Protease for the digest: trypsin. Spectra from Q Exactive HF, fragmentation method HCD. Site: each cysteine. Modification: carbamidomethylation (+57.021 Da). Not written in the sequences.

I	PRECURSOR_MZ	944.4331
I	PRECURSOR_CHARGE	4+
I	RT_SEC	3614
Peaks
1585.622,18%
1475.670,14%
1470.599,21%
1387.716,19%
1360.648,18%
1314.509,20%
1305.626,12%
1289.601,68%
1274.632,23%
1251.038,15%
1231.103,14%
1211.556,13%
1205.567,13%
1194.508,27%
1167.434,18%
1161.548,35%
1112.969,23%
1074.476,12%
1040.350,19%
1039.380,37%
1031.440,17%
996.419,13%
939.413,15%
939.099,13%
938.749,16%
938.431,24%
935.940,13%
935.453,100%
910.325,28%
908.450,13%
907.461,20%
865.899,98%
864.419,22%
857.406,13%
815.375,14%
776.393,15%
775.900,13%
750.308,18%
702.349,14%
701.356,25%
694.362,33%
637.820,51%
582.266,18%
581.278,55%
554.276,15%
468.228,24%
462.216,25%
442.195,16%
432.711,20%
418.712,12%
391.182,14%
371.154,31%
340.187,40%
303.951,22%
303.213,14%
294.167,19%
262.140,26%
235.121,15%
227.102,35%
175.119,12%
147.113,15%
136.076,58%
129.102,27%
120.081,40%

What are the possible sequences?
RHPYFYAPELLYYANKYN(+0.98)GVFQECCQAEDK, probability 0.90; RHPYFYAPELLYYAN(+0.98)KYNGVFQECCQAEDK, probability 0.05

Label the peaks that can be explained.
b(7) (935.453), imm(Y) (136.076), b(9)²⁺ (581.278), b(10)²⁺ (637.820), internal PEL (340.187), imm(F) (120.081), y(8) (1039.380), b(9) (1161.548), internal PE (227.102), b(11)²⁺ (694.362), y(19)²⁺ (1194.508), y(1)-H2O (129.102), y(2) (262.140), y(4) (462.216), b(5) (701.356), b(7)²⁺ (468.228), b(10) (1274.632), y(18)²⁺ (1112.969), b(6) (864.419), y(12) (1470.599), y(10) (1314.509), b(6)²⁺ (432.711), a(7) (907.461), b(11) (1387.716), b(2) (294.167), y(13) (1585.622), y(9) (1167.434), y(6) (750.308), y(17)²⁺ (1031.440), y(20)²⁺ (1251.038), y(1) (147.113), internal HP (235.121), y(3) (391.182), b(20)²⁺ (1231.103), b(12)²⁺ (775.900), y(26)³⁺ (1074.476)

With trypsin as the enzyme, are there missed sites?
The count is 2, after R1 and K16.